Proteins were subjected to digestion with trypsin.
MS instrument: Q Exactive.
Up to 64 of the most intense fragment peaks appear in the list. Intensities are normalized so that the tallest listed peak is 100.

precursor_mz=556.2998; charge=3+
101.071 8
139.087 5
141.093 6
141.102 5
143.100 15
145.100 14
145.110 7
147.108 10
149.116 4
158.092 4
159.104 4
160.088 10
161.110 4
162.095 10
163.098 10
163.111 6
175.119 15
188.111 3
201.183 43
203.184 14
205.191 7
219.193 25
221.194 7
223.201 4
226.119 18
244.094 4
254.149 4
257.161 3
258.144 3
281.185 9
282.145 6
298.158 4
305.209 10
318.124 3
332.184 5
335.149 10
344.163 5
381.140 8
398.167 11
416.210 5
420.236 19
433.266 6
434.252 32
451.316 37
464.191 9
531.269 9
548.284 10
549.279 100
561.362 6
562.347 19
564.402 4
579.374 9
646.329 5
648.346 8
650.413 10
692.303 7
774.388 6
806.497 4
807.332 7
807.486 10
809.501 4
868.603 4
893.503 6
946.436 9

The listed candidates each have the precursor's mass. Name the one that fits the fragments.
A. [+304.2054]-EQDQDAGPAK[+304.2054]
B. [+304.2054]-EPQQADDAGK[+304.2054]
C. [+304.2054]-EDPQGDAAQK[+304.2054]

C fits best. Matched b and y ions by option: 2 for A, 3 for B and 9 for C.

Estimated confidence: 99%
What each peak is: b2 = 549.279; y1 = 451.316; b1 = 434.252; y2-NH3 = 562.347; internal DPQG = 398.167; whole tag = 305.209; y3 = 650.413; b2-H2O = 531.269; b6 = 946.436; y2 = 579.374; Q immonium = 101.071; y2-H2O = 561.362; b4 = 774.388; y6 = 893.503; b3 = 646.329; internal GDA = 244.094